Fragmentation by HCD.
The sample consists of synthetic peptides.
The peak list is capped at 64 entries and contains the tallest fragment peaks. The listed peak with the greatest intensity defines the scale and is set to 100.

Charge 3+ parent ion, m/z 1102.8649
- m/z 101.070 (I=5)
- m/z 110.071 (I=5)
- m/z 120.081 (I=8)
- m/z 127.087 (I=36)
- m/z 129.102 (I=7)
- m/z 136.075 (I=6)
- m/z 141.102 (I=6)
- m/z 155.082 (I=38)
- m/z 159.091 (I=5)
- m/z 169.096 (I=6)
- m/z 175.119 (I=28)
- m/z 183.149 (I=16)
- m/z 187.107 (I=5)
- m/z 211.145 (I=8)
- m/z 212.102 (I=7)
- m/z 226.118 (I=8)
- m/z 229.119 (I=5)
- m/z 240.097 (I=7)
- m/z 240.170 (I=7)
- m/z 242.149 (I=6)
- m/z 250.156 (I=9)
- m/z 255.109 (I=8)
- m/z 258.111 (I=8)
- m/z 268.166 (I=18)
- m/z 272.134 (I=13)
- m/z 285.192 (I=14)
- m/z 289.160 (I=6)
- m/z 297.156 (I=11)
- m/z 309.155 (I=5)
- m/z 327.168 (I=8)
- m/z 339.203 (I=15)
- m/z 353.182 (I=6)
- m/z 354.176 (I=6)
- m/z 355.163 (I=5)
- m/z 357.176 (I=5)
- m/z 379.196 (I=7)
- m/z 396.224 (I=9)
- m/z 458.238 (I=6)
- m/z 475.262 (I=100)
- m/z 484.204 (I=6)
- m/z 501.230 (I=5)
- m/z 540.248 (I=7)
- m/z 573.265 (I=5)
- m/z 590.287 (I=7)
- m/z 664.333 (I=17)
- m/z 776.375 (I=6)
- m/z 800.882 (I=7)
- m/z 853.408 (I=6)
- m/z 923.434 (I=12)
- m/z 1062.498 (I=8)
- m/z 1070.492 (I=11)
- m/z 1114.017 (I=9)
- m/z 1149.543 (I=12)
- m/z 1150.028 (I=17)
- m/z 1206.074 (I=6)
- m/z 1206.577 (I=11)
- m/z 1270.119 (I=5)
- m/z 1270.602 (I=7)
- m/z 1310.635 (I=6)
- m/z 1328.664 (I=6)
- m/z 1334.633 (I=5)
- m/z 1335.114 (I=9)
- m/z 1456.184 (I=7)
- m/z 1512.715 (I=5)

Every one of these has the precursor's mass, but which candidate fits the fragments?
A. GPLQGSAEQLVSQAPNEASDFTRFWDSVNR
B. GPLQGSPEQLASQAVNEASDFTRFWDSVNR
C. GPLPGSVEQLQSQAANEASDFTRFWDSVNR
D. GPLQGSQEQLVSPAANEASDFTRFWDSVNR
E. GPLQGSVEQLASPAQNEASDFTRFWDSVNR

Answer: E (GPLQGSVEQLASPAQNEASDFTRFWDSVNR).

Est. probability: 99%
Ion assignments:
| m/z | ion |
|---|---|
| 101.070 | immonium Q |
| 120.081 | immonium F |
| 127.087 | a2 |
| 141.102 | int(PA-28) |
| 155.082 | b2 |
| 159.091 | immonium W |
| 169.096 | int(PA) |
| 175.119 | y1 |
| 183.149 | int(PL-28) |
| 187.107 | int(SV) |
| 211.145 | int(PL) |
| 229.119 | int(VE) |
| 240.170 | a3 |
| 242.149 | int(LQ) |
| 250.156 | b3-18 |
| 268.166 | b3 |
| 272.134 | y2-17 |
| 289.160 | y2 |
| 297.156 | int(PAQ) |
| 327.168 | int(ASPA) |
| 339.203 | int(PLQ) |
| 357.176 | int(VEQ) |
| 379.196 | b4-17 |
| 396.224 | b4 |
| 458.238 | y4-17 |
| 475.262 | y4 |
| 573.265 | y5-17 |
| 590.287 | y5 |
| 664.333 | y10^2 |
| 776.375 | y6 |
| 800.882 | y13^2 |
| 923.434 | y7 |
| 1062.498 | y8-17 |
| 1070.492 | y18^2 |
| 1114.017 | y19^2 |
| 1149.543 | y20^2 |
| 1206.074 | y21^2 |
| 1206.577 | y21^2 M+1 |
| 1270.119 | y22^2 |
| 1310.635 | y10-17 |
| 1334.633 | y23^2 |
| 1456.184 | y26^2 |
| 1512.715 | y12-17 |